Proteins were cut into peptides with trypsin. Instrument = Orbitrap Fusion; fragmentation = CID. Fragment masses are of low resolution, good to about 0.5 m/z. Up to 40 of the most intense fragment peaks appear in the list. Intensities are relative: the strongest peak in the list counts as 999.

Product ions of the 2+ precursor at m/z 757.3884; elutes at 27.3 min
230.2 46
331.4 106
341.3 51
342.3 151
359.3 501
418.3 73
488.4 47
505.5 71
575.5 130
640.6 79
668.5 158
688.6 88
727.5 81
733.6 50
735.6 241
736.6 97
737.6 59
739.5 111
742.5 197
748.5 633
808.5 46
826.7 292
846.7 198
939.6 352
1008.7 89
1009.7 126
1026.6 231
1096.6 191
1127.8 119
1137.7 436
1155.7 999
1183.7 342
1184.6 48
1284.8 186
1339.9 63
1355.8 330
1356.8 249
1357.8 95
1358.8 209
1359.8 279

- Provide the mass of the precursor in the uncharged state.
  The m/z less the proton mass (1.00728), all multiplied by 2, is 1512.762 Da.

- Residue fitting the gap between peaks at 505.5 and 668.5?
  Observed 163.0, residue mass 163.1, matched to tyrosine (Y).

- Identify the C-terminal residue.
  R, that is, arginine.

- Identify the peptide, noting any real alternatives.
  (tmt)-TSSYSALSEPSR (confidence 99%)

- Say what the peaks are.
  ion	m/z
b1	331.4
y3-H2O	341.3
y3-NH3	342.3
y3	359.3
b2	418.3
y4	488.4
b3	505.5
y5	575.5
a4	640.6
b4	668.5
y6	688.6
a5	727.5
y7-NH3	742.5
prec-H2O^2	748.5
b6-H2O	808.5
b6	826.7
y8	846.7
b7	939.6
b8-H2O	1008.7
y9	1009.7
b8	1026.6
y10	1096.6
a9	1127.8
b9-H2O	1137.7
b9	1155.7
y11	1183.7
y11+i	1184.6
b11	1339.9

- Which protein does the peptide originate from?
  Enoyl-[acyl-carrier-protein] reductase, mitochondrial (Mecr, Q9DCS3), residues 31 to 42.

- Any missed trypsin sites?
  Zero.